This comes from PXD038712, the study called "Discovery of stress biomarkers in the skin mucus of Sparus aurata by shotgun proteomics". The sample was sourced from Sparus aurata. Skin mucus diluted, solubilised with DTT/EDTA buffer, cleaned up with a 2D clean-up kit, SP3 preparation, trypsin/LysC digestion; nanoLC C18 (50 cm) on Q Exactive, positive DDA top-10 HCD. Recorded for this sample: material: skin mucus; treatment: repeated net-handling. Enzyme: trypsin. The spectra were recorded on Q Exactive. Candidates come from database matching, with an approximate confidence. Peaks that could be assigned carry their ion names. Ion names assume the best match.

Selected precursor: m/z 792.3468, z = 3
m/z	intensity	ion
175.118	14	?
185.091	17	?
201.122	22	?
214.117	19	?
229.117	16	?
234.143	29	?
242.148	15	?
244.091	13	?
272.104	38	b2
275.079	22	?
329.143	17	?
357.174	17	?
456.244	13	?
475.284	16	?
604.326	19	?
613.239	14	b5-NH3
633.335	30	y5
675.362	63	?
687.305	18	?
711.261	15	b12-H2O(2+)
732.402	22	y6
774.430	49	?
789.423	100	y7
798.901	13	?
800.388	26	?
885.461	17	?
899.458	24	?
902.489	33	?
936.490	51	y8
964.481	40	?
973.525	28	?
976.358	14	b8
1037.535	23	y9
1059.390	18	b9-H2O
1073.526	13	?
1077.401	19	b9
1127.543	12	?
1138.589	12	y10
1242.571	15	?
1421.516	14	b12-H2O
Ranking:
1. C[Pyro-carbamidomethyl]KPFNEC[Carbamidomethyl]GTC[Carbamidomethyl]TTFGVC[Carbamidomethyl]NIVK, probability 40%
2. none of these, probability 60%